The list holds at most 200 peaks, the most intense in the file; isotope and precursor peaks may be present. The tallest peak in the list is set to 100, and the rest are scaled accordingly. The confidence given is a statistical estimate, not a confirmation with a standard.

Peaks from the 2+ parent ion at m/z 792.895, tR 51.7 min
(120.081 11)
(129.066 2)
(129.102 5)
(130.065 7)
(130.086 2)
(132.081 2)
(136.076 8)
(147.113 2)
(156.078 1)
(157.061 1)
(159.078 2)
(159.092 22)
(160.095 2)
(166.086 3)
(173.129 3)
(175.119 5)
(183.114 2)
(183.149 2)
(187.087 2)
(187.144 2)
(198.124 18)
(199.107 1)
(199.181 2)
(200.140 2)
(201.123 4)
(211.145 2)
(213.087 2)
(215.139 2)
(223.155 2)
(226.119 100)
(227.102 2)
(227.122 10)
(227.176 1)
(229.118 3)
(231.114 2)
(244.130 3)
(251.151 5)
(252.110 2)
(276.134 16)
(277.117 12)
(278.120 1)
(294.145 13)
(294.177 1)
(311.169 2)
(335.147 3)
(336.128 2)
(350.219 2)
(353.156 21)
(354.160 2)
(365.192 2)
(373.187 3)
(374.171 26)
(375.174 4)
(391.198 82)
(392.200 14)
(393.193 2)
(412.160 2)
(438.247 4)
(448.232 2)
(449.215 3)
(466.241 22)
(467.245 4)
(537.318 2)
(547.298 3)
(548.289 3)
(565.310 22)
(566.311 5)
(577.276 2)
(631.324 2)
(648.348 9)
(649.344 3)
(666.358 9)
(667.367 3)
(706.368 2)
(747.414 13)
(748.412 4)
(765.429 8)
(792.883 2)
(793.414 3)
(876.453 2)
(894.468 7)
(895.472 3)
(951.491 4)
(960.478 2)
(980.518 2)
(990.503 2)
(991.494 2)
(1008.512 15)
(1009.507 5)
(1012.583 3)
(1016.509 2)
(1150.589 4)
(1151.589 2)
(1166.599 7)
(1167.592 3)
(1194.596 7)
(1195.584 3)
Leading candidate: TNHLVTVEGGWPQF
Certainty: 99%
Modifications: none
Calculated monoisotopic mass: 1583.7732 Da
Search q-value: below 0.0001
Organism: Mus musculus
Observed mass: 1583.775 Da
Peaks accounted for:
166.086	y1 +F
294.145	y2 +Q
391.198	y3 +P
577.276	y4 +W
353.156	b3 +TNH
466.241	b4 +L
565.310	b5 +V
666.358	b6 +T
765.429	b7 +V
894.468	b8 +E
951.491	b9 +G
1008.512	b10 +G
1194.596	b11 +W
276.134	y2-H2O
277.117	y2-NH3
373.187	y3-H2O
374.171	y3-NH3
335.147	b3-H2O
336.128	b3-NH3
448.232	b4-H2O
449.215	b4-NH3
547.298	b5-H2O
548.289	b5-NH3
648.348	b6-H2O
747.414	b7-H2O
876.453	b8-H2O
990.503	b10-H2O
991.494	b10-NH3
438.247	a4
537.318	a5
980.518	a10
1166.599	a11
173.129	int. VT-CO
183.114	int. VT-H2O
198.124	int. PQ-CO
201.123	int. VT
223.155	int. HL-CO
226.119	int. PQ
229.118	int. VE
251.151	int. HL
252.110	int. NH
350.219	int. HLV
365.192	int. NHL
120.081	imm. F
159.092	imm. W
160.095	imm. W M+1
227.122	int. PQ M+1
278.120	y2-NH3 M+1
354.160	b3 M+1
375.174	y3-NH3 M+1
392.200	y3 M+1
467.245	b4 M+1
566.311	b5 M+1
667.367	b6 M+1
748.412	b7-H2O M+1
895.472	b8 M+1
1009.507	b10 M+1
1167.592	a11 M+1

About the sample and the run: Species: Mus musculus. Recorded for this sample: material: kidney mitochondrial membranes; genotype: wild type; health: healthy; time: age 4-5 weeks. The protease used was trypsin. Spectra from Q Exactive HF, fragmentation method HCD.